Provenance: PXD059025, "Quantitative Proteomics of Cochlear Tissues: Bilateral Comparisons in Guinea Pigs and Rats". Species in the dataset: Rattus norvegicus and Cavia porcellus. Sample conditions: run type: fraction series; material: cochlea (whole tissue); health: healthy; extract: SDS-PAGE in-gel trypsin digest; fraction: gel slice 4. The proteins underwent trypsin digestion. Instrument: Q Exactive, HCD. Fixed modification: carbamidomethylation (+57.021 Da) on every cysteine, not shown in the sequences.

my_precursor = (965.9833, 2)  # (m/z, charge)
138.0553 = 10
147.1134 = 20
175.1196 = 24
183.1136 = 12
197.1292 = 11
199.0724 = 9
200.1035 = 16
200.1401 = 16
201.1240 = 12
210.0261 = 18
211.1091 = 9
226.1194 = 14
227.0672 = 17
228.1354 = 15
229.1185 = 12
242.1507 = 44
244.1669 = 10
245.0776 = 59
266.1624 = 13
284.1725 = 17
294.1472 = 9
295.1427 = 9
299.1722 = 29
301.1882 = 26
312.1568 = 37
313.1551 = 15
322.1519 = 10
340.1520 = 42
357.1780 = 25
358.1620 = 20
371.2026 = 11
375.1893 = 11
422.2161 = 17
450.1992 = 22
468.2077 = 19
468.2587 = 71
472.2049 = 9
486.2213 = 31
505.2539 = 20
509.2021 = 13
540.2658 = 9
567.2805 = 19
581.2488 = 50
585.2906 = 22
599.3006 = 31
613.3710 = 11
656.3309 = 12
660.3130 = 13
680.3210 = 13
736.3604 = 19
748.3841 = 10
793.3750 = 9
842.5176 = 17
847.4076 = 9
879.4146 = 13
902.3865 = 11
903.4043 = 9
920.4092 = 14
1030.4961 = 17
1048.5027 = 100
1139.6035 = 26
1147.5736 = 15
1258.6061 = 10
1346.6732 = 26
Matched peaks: y1 (147.1134) | y12 (1346.6732) | b2 (245.0776) | b3 (358.1620) | b4 (472.2049) | b5 (585.2906) | b6 (656.3309) | y11-NH3 (1258.6061) | b2-H2O (227.0672) | b3-H2O (340.1520) | b5-H2O (567.2805)
First choice: DELNLADSEVDNQKRGK, 0.90
Modifications: none | Molecular formula: C78H131N25O32 | Intensity explained: 20% | Bond coverage: 6 of 16 | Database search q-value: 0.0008 | Protein match: Structural maintenance of chromosomes protein 6 (SMC6, H0VRR6) | Order taken from the database: D1-E2, D7-G16